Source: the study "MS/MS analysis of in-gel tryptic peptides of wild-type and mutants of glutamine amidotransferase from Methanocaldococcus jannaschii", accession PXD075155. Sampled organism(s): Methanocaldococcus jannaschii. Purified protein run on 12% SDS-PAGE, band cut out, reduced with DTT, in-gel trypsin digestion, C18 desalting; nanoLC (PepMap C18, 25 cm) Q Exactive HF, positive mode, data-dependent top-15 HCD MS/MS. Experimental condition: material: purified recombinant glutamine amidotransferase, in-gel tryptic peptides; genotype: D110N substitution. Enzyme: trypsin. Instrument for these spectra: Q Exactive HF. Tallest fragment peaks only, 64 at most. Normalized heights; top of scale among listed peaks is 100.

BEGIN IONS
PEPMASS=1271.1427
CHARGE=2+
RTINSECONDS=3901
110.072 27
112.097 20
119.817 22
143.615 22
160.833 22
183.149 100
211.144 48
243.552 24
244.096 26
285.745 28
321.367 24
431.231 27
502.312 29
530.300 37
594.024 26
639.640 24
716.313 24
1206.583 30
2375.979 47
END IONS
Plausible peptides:
1. PIYGVQFHPEVAHTEYGNEILK: uncertain
Observed mass: 2540.271 Da
Peak labels:
110.072  imm(H)
183.149  a2
211.144  b2
431.231  b4
530.300  b5